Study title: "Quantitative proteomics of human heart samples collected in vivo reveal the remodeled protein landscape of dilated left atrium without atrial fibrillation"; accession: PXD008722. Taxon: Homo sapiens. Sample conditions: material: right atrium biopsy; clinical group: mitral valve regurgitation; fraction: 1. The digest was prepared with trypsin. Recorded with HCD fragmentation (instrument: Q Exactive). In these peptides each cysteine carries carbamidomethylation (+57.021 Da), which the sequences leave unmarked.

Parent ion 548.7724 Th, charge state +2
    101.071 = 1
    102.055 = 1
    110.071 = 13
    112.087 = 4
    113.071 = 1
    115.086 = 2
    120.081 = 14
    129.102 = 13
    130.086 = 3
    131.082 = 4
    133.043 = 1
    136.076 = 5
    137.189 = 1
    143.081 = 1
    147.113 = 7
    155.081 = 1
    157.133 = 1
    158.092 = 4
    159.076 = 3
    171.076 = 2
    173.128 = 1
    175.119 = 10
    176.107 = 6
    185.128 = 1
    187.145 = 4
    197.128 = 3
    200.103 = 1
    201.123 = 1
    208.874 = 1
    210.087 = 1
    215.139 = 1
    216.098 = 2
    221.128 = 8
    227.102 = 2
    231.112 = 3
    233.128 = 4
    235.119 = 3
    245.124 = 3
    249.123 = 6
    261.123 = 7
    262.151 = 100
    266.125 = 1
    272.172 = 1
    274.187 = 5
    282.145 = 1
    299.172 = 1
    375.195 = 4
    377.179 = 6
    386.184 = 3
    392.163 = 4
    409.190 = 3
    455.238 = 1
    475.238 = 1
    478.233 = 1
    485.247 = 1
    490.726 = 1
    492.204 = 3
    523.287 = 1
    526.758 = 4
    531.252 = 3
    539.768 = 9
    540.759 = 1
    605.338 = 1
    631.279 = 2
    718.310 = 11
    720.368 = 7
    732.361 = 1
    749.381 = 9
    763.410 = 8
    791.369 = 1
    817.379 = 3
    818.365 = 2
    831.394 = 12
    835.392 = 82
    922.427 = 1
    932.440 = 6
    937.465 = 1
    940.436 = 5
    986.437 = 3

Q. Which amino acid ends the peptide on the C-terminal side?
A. Arginine, R.

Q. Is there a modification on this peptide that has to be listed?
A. The answer is no.

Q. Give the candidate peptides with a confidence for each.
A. FTISRDDSR
How sure: 0.99

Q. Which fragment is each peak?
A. immonium R-NH3 112.087; immonium F 120.081; y(1)-NH3 158.092; internal IS-CO 173.128; y(1) 175.119; internal TI-CO 187.145; internal TI-H2O 197.128; internal IS 201.123; internal TI 215.139; a(2) 221.128; b(2)-H2O 231.112; y(2)-NH3 245.124; b(2) 249.123; y(2) 262.151; y(3) 377.179; y(8)++ 475.238; y(4) 492.204; precursor-H2O++ 539.768; b(5) 605.338; y(5)-NH3 631.279; y(6)-NH3 718.310; b(6) 720.368; b(7)-H2O 817.379; b(7)-NH3 818.365; y(7)-NH3 831.394; b(7) 835.392; b(8) 922.427; y(8)-NH3 932.440